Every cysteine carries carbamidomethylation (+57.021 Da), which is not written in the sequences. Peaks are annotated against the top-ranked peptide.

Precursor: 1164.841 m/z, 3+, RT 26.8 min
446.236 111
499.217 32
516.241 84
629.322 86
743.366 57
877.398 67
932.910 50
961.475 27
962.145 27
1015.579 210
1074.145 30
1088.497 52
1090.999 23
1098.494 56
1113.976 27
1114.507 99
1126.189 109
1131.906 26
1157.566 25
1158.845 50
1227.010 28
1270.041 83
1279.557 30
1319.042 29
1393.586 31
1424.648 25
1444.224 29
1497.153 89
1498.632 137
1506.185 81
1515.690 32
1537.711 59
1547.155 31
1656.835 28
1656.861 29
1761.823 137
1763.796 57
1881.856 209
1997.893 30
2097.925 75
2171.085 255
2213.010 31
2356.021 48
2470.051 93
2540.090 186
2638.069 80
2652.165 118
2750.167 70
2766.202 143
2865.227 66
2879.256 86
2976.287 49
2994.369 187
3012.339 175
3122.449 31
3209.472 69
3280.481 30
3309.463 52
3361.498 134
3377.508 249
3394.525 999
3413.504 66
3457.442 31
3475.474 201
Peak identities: 446.236 (y4); 1424.648 (y13); 1537.711 (y14); 877.398 (y16(2+)); 1881.856 (y17); 2097.925 (y19); 1113.976 (y20(2+)); 2470.051 (y22); 1319.042 (y23(2+)); 2750.167 (y24); 3377.508 (y30); 516.241 (b5); 629.322 (b6); 743.366 (b7); 2356.021 (b20); 932.910 (y17-17(2+)); 1227.010 (y22-17(2+)); 1270.041 (y23-98(2+)); 2652.165 (y24-98); 2766.202 (y25-98); 2879.256 (y26-98); 1497.153 (y27-98(2+)); 499.217 (b5-17); 1158.845 (precursor-18(3+))
Best match: DASKNLNLS[Phospho]NEETDQSEIRMSGTCTGQPSSR
Certainty: 0.98
Modified residues: phosphorylation on S9
Theoretical neutral mass: 3491.4930 Da
Share of listed intensity explained: 33%
From protein: Partner and localizer of BRCA2 (PALB2, Q86YC2)
Position in protein: 446-476
Taxon: Homo sapiens
Measured neutral mass: 3491.501 Da
Order not shown by the fragments: A2-N5, N10-E11, T13-D14, S16-E17, R19-M20, S21-Q27, P28-R31

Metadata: Sample from Homo sapiens. The protein sample was treated with trypsin for digestion. The mass spectrometer used was Q Exactive, with HCD as the fragmentation method.